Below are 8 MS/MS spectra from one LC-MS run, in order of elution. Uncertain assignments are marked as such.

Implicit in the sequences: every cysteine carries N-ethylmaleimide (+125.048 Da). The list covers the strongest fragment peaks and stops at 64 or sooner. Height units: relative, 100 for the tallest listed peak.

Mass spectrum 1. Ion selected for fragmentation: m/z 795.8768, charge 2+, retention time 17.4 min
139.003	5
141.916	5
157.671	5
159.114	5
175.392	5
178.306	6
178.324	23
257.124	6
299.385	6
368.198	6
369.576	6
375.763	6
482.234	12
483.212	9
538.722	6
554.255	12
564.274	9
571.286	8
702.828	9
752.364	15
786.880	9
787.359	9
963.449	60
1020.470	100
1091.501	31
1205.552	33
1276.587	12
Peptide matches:
1) SVGAANAGPGGSTSASSGR, 0.90
Formula: C61H103N23O27
Calculated monoisotopic mass: 1589.7394 Da
Bonds covered: 7 of 18
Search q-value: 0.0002
Fragment assignments:
159.114: a2
257.124: int AAN
368.198: b5-H2O
482.234: y11^2
554.255: b7-NH3
564.274: y6
571.286: b7
702.828: y17^2
786.880: precursor-H2O^2
787.359: precursor-NH3^2
963.449: y11
1020.470: y12
1091.501: y13
1205.552: y14
1276.587: y15

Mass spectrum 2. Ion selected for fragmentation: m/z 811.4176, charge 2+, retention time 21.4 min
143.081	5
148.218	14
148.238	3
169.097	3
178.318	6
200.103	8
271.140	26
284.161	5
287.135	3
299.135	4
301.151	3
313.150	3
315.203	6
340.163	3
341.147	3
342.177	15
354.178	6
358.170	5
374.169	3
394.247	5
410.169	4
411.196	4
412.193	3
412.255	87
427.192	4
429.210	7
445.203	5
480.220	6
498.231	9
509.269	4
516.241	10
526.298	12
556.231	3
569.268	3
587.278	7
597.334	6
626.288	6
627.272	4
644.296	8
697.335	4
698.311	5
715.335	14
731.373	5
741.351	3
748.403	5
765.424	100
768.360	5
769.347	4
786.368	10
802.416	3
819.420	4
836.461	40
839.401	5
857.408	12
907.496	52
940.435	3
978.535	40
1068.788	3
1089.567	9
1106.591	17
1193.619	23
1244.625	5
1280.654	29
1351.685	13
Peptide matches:
1) AAQASSQAAAPAANPPAK, 0.99
Formula: C68H112N22O24
Calculated monoisotopic mass: 1620.8220 Da
Bonds covered: 13 of 17
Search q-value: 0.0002
Protein: FGENESH: predicted gene_2.592 protein (FGENESH: predicted gene_2.592, A0A0K3CA84)
Taxon: Rhodotorula toruloides
Fragment assignments:
143.081: b2
169.097: int AP
200.103: int AQ
271.140: b3
287.135: int QAS
315.203: y3
342.177: b4
354.178: int PAAN
358.170: int AQAS
374.169: int QASS
394.247: y4-H2O
411.196: b5-H2O
412.255: y4
429.210: b5
498.231: b6-H2O
509.269: y5-NH3
516.241: b6
526.298: y5
597.334: y6
626.288: b7-H2O
627.272: b7-NH3
644.296: b7
698.311: b8-NH3
715.335: b8
731.373: y16-H2O^2
748.403: y8-NH3
765.424: y8
768.360: b9-H2O
769.347: b9-NH3
786.368: b9
802.416: precursor-H2O^2
836.461: y9
839.401: b10-H2O
857.408: b10
907.496: y10
978.535: y11
1089.567: y12-NH3
1106.591: y12
1193.619: y13
1280.654: y14
1351.685: y15

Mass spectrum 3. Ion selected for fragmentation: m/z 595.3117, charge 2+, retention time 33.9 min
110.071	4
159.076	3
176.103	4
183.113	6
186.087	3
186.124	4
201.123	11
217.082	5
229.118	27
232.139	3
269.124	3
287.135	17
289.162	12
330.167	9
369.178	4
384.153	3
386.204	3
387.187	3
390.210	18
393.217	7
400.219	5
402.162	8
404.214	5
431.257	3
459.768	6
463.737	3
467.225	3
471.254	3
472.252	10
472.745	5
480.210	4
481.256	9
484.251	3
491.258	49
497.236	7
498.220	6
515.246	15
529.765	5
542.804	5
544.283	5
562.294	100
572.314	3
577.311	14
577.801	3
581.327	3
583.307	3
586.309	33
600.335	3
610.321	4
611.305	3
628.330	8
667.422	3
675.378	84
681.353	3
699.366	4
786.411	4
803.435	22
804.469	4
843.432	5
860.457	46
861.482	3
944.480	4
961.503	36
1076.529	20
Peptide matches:
1) LDTGQLATTGGR, 0.99
Formula: C48H84N16O19
Calculated monoisotopic mass: 1188.6099 Da
Bonds covered: 10 of 11
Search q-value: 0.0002
Fragment assignments:
159.076: int TG
186.087: int GQ
201.123: a2
217.082: int DT
229.118: b2
232.139: y2
269.124: int TGQ-H2O
287.135: int TGQ
289.162: y3
330.167: b3
369.178: b4-H2O
387.187: b4
390.210: y4
393.217: y8-H2O^2
400.219: int TGQL
402.162: int DTGQ
472.252: y10-H2O^2
472.745: y10-NH3^2
481.256: y10^2
491.258: y5
497.236: b5-H2O
498.220: b5-NH3
515.246: b5
529.765: y11-H2O^2
544.283: y6-H2O
562.294: y6
586.309: precursor-H2O^2
600.335: a6
610.321: b6-H2O
611.305: b6-NH3
628.330: b6
675.378: y7
681.353: b7-H2O
699.366: b7
786.411: y8-NH3
803.435: y8
843.432: y9-NH3
860.457: y9
944.480: y10-NH3
961.503: y10
1076.529: y11

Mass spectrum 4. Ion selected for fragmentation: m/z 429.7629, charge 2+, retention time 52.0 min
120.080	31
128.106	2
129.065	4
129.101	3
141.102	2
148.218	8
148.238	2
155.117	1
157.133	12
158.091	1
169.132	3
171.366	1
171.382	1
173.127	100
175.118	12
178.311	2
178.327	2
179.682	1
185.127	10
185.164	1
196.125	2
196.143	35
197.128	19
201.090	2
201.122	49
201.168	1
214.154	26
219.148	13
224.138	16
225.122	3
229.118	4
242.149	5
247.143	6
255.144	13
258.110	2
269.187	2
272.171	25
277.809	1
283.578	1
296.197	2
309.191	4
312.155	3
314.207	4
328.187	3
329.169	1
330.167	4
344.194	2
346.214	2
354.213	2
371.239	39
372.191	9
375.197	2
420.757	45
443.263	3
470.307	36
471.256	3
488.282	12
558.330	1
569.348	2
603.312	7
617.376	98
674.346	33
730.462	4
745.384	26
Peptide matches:
1) QIFVVPR, 0.99
Formula: C41H67N11O9
Calculated monoisotopic mass: 857.5123 Da
Bonds covered: 6 of 6
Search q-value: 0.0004
Fragment assignments:
120.080: imm F
158.091: y1-NH3
169.132: int VP-CO
175.118: y1
197.128: int VP
214.154: a2
219.148: int FV-CO
224.138: b2-H2O
225.122: b2-NH3
242.149: b2
247.143: int FV
255.144: y2-NH3
272.171: y2
296.197: int VVP
309.191: y5^2
346.214: int FVV
354.213: y3-NH3
371.239: y3
372.191: b3-NH3
420.757: precursor-H2O^2
443.263: int FVVP
470.307: y4
471.256: b4-NH3
488.282: b4
569.348: b5-H2O
617.376: y5
730.462: y6

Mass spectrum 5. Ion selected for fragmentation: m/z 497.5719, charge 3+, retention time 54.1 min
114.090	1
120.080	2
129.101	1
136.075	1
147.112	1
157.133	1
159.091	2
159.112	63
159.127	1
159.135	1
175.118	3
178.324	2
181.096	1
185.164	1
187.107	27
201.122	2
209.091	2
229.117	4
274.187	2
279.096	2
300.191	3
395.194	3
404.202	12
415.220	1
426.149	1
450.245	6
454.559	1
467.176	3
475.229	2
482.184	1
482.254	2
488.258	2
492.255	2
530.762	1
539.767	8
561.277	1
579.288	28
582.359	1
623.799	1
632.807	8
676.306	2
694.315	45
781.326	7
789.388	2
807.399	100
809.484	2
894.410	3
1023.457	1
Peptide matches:
1) EPWDRDLEFQR, 0.65
2) EPWDRDIEFQR, 0.35
Fragment assignments (best match):
120.080: imm F
159.091: imm W
175.118: y1
201.122: int DL-CO
209.091: b2-H2O
229.117: int DL
395.194: y6-H2O^2
404.202: y6^2
450.245: y3
454.559: y10^3
482.254: y7^2
530.762: y8-H2O^2
539.767: y8^2
561.277: y4-H2O
579.288: y4
623.799: y9-H2O^2
632.807: y9^2
781.326: b6-H2O
789.388: y6-H2O
807.399: y6
894.410: b7-H2O
1023.457: b8-H2O

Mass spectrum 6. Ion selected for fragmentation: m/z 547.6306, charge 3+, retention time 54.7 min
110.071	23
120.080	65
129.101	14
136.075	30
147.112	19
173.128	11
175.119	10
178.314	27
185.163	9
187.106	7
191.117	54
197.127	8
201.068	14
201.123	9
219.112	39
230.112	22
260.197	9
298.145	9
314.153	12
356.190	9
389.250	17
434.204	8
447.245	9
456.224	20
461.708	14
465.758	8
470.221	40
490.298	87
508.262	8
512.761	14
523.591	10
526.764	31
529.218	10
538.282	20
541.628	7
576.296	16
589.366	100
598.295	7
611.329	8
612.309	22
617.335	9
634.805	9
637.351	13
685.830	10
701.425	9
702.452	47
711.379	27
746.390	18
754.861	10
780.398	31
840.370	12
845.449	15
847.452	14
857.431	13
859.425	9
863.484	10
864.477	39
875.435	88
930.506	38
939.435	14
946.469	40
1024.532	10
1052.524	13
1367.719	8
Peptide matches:
1) KRPDDVCIVTTLR, 0.99
Formula: C70H121N21O22S
Calculated monoisotopic mass: 1639.8716 Da
Bonds covered: 7 of 12
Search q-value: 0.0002
Fragment assignments:
175.119: y1
298.145: b5-NH3^2
356.190: b6^2
389.250: y3
461.708: b7-NH3^2
465.758: y7^2
470.221: b7^2
490.298: y4
526.764: b8^2
541.628: precursor-H2O^3
576.296: b9^2
589.366: y5
612.309: b5
702.452: y6
711.379: b6
930.506: y7
939.435: b7
1052.524: b8

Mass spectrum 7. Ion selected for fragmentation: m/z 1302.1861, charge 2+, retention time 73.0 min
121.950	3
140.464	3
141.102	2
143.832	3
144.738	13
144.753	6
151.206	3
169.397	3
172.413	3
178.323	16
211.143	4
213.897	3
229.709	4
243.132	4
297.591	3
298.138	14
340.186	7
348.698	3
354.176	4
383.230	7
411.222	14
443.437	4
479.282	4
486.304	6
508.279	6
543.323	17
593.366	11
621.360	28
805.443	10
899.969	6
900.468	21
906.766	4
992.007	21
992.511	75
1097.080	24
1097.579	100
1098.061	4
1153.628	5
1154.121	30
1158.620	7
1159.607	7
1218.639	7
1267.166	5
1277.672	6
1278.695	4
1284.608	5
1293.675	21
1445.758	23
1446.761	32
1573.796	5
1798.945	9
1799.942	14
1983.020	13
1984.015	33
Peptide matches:
1) APELPLPSPQQPASTTSGSTIGPLTR, 0.90
Formula: C113H187N31O39
Calculated monoisotopic mass: 2602.3602 Da
Bonds covered: 10 of 25
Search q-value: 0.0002
Fragment assignments:
141.102: a2
298.138: b3
340.186: int PEL
354.176: int PQQ
383.230: a4
411.222: b4
486.304: y4
508.279: b5
543.323: y5
593.366: a6
621.360: b6
805.443: b8
899.969: y18^2
992.007: y20^2
1097.080: y22^2
1153.628: y23^2
1158.620: b11
1277.672: y13
1293.675: precursor-NH3^2
1445.758: y15
1446.761: y15+i
1573.796: y16
1798.945: y18
1799.942: y18+i
1983.020: y20

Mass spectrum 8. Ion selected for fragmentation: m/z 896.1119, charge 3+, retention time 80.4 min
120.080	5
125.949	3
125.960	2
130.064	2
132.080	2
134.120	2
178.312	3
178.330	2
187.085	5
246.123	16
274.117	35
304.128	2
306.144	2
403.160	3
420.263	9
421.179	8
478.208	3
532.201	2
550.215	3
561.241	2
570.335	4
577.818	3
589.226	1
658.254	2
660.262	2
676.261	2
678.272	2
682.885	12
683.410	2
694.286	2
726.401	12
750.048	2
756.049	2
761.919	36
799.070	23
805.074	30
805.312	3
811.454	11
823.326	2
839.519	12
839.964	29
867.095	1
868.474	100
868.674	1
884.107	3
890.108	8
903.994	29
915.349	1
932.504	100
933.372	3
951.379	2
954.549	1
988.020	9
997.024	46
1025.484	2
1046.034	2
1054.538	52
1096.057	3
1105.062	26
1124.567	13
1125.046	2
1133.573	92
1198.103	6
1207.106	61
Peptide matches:
1) SWFGTDEGAGGVASPIAEDLRPLQGR, 0.99
Formula: C117H180N34O39
Calculated monoisotopic mass: 2685.3147 Da
Bonds covered: 18 of 25
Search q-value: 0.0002
Protein: Uncharacterized protein (AAT19DRAFT_15463, A0A2T0A7K0)
Taxon: Rhodotorula toruloides
Fragment assignments:
120.080: imm F
246.123: a2
274.117: b2
306.144: int FGT
420.263: y7^2
478.208: b4
561.241: b5-H2O
570.335: y5
577.818: y10^2
682.885: y12^2
694.286: b6
726.401: y13^2
756.049: y23^3
761.919: y14^2
805.074: y24^3
805.312: b7-H2O
811.454: y15^2
823.326: b7
839.519: y7
839.964: y16^2
867.095: y25^3
868.474: y17^2
890.108: precursor-H2O^3
903.994: y18^2
932.504: y19^2
933.372: b9-H2O
951.379: b9
954.549: y8
988.020: y20-H2O^2
997.024: y20^2
1046.034: y21-NH3^2
1054.538: y21^2
1096.057: y22-H2O^2
1105.062: y22^2
1124.567: y23-H2O^2
1133.573: y23^2
1198.103: y24-H2O^2
1207.106: y24^2

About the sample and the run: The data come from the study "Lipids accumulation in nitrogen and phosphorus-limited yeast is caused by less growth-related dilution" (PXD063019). The study's record names Yarrowia lipolytica and Rhodotorula toruloides. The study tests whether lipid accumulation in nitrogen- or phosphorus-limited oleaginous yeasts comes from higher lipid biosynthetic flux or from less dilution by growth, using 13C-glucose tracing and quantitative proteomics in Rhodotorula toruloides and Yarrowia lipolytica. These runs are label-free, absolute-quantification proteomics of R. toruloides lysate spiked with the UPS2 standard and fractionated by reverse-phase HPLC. Sample details: strain: IFO0880; material: cells; method: label-free data-dependent acquisition, Orbitrap Fusion Lumos. Proteolysis: trypsin. Precursor fragmentation: HCD.